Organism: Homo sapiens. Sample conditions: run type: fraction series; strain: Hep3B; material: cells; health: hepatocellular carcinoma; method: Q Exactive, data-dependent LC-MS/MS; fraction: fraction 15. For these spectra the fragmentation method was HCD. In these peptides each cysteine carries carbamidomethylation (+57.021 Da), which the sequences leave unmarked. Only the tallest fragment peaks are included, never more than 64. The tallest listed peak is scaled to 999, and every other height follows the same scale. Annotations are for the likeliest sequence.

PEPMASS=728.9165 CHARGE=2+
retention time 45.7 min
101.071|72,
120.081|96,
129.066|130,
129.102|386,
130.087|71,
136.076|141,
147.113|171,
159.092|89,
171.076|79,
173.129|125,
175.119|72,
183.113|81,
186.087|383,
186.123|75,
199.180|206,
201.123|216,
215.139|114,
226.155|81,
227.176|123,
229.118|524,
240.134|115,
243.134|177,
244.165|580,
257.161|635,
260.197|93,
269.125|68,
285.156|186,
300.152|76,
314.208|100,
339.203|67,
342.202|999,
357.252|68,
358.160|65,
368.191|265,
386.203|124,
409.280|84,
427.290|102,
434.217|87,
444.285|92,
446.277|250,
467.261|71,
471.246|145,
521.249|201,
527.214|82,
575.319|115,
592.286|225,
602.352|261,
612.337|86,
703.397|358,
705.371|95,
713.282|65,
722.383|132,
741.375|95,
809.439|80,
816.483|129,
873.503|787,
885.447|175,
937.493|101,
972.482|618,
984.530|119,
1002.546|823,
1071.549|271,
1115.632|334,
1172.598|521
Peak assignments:
147.113,y1
244.165,y2
357.252,y3
444.285,y4
602.352,y6
703.397,y7
816.483,y8
873.503,y9
1002.546,y10
1115.632,y11
229.118,b2
342.202,b3
129.102,y1-H2O
130.087,y1-NH3
226.155,y2-H2O
984.530,y10-H2O
201.123,a2
314.208,a3
199.180,internal LL-CO
215.139,internal LT
227.176,internal LL
243.134,internal LE
471.246,internal DLLE
Putative IDs:
* LDLLEGLTGTSLPK	confident, 99%
Theoretical neutral mass: 1455.8185 Da
Intensity explained: 51%
Bonds covered: 11 of 13
From protein: Utrophin (UTRN, P46939)
Stretches of unproven order: L1-D2, G9-T10